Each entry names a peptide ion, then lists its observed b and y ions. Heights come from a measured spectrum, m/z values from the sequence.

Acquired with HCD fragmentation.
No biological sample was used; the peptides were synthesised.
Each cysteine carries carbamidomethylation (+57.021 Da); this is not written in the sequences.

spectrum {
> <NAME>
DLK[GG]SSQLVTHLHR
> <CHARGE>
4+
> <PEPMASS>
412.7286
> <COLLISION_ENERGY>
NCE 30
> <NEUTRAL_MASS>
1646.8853
m/z (Th)|height (%)|Ion
663.369|100|y5
438.264|72|y7++
381.722|69|y6++
425.262|65|y3
332.188|61|y5++
562.321|61|y4
175.119|59|y1
281.664|58|y4++
312.178|45|y2
589.325|45|y10++
762.437|42|y6
471.256|34|b3
229.118|30|b2
545.809|28|y9++
875.521|18|y7
502.293|16|y8++
473.932|12|y11+++
236.132|9|b3++
558.288|8|b4
}

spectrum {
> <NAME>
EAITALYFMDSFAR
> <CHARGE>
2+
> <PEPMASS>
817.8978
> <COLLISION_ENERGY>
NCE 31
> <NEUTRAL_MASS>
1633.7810
m/z (Th)|height (%)|Ion
1036.456|100|y8
873.392|63|y7
1149.540|59|y9
1321.625|41|y11
1220.577|35|y10
201.087|34|b2
480.257|23|y4
726.324|23|y6
486.256|19|b5
314.171|13|b3
595.283|13|y5
415.219|7|b4
175.119|6|y1
599.340|6|b6
246.156|3|y2
393.224|3|y3
762.403|2|b7
}

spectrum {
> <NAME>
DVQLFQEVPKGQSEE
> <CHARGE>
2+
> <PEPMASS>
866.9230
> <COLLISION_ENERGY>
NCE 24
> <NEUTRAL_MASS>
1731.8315
m/z (Th)|height (%)|Ion
774.363|100|y7
343.161|55|b3
456.245|41|b4
959.483|24|b8
873.431|23|y8
860.415|22|b7
1130.532|21|y10
1002.474|20|y9
1277.601|20|y11
603.314|19|b5
759.875|11|y13++
215.103|8|b2
364.135|7|y3
731.372|6|b6
1390.685|6|y12
677.310|4|y6
1369.711|4|b12
148.060|3|y1
277.103|3|y2
549.215|3|y5
793.396|3|b14++
695.846|1|y12++
728.875|1|b13++
}

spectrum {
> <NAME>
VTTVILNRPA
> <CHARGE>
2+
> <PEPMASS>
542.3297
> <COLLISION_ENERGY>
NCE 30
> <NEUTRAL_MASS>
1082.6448
m/z (Th)|height (%)|Ion
683.420|100|y6
570.336|72|y5
883.536|44|y8
201.123|33|b2
457.252|33|y4
782.488|29|y7
187.108|14|y2
401.239|10|b4
302.171|9|b3
984.584|8|y9
342.214|7|y6++
343.209|6|y3
897.552|4|b8
514.324|3|b5
391.748|2|y7++
}

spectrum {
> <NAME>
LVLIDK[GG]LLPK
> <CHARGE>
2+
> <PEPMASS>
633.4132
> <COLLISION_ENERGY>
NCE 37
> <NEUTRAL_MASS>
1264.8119
m/z (Th)|height (%)|Ion
213.160|100|b2
244.166|75|y2
827.499|59|y6
1053.667|49|y8
940.583|47|y7
357.250|23|y3
326.244|21|b3
712.472|15|y5
147.113|13|y1
470.334|13|y4
909.577|6|b7
796.493|5|b6
470.795|3|y7++
}

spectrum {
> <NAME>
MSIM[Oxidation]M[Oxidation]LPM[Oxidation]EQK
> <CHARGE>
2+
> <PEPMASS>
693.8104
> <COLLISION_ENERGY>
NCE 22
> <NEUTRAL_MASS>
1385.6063
m/z (Th)|height (%)|Ion
648.302|100|y5
584.774|62|y9++
528.232|42|y8++
739.319|30|b6
908.422|30|y7
1055.457|30|y8
628.290|24|y10++
761.386|24|y6
479.199|14|b4
147.113|10|y1
626.235|10|b5
275.171|8|y2
219.080|7|b2
404.214|7|y3
1240.508|7|b10
332.164|6|b3
1112.449|6|b9
983.407|5|b8
1255.573|5|y10
551.249|4|y4
1168.541|4|y9
}

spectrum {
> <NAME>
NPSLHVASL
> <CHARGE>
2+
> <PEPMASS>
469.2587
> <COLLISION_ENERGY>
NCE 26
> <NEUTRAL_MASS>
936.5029
m/z (Th)|height (%)|Ion
412.237|100|y8++
219.134|79|y2
132.102|48|y1
726.414|32|y7
719.383|28|b7
212.103|16|b2
648.346|16|b6
549.278|15|b5
360.195|14|b7++
403.711|14|b8++
806.416|14|b8
639.382|12|y6
823.467|12|y8
324.677|11|b6++
290.171|8|y3
526.298|8|y5
389.239|5|y4
110.071|2|immonium H
275.143|2|b5++
299.135|2|b3
}

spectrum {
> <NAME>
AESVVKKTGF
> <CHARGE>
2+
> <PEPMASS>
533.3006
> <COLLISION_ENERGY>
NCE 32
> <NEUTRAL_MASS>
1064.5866
m/z (Th)|height (%)|Ion
433.261|100|y8++
679.414|80|y6
201.087|72|b2
865.514|60|y8
580.345|53|y5
452.250|39|y4
288.119|35|b3
497.782|27|y9++
778.482|20|y7
389.745|12|y7++
223.108|11|y2
387.187|11|b4
166.086|9|y1
340.211|9|y6++
742.446|6|b7
324.155|5|y3
843.493|5|b8
450.761|4|b9++
486.256|3|b5
900.515|3|b9
422.250|2|b8++
994.557|2|y9
}

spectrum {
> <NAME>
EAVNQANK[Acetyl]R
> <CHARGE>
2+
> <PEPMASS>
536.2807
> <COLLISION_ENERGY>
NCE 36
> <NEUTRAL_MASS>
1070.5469
m/z (Th)|height (%)|Ion
772.406|100|y6
530.305|79|y4
201.087|58|b2
658.363|46|y5
459.267|41|y3
871.474|22|y7
175.119|15|y1
345.224|12|y2
300.155|6|b3
386.707|4|y6++
414.198|2|b4
942.512|2|y8
}

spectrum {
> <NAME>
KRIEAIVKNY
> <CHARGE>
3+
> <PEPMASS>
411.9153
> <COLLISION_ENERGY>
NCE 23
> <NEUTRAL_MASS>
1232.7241
m/z (Th)|height (%)|Ion
523.287|100|y4
526.832|41|b9++
527.330|41|b4
182.081|29|y1
356.229|29|b6++
424.219|29|y3
469.811|29|b8++
296.124|18|y2
299.687|18|b5++
598.367|18|b5
636.372|18|y5
810.520|18|b7
262.147|12|y4++
318.689|12|y5++
553.322|12|y9++
707.409|12|y6
711.451|12|b6
264.169|6|b4++
405.763|6|b7++
}